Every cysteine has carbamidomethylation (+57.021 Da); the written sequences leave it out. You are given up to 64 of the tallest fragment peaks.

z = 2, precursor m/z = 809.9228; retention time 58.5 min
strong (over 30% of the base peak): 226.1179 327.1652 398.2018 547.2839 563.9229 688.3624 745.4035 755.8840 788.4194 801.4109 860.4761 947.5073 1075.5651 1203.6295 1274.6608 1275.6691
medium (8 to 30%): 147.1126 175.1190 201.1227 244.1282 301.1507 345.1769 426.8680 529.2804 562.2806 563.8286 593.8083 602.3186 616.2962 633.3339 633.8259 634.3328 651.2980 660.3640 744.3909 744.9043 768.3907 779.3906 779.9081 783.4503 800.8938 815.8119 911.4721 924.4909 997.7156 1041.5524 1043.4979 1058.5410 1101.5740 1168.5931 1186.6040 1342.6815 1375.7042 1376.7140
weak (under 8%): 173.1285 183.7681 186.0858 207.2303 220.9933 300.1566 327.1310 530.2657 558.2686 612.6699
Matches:
1. [+43.0058]-SLTAQQSSLIREDK, very strong, 99%
Mods: carbamylation on the N-terminus; Calculated mass: 1617.8322 Da; From protein: E3 ubiquitin-protein ligase UHRF1 (UHRF1, Q96T88); Residues: 675-688; Taxon: Homo sapiens; Precursor neutral mass: 1617.831 Da; Stretches of unproven order: S8-L9, R11-D13
Interpreted peaks:
147.1126 → y1
173.1285 → int SL-28
201.1227 → int SL
226.1179 → b2-18
244.1282 → b2
301.1507 → int TAQ
327.1652 → b3-18
345.1769 → b3
398.2018 → b4-18
529.2804 → y4-18
530.2657 → y4-17
547.2839 → y4
593.8083 → y10-17^2
602.3186 → y10^2
660.3640 → y5
688.3624 → y12^2
744.9043 → y13^2
801.4109 → parent-17^2
860.4761 → y7
947.5073 → y8
1058.5410 → y9-17
1075.5651 → y9
1186.6040 → y10-17
1203.6295 → y10
1274.6608 → y11
1275.6691 → y11 iso1
1375.7042 → y12
1376.7140 → y12 iso1

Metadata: Material from Homo sapiens was analysed. The sample: strain: NB4; material: cells; medium: RPMI-1640; method: label-free nanoLC-MS/MS, Q Exactive, Top10 HCD. Peptide fragmentation: HCD.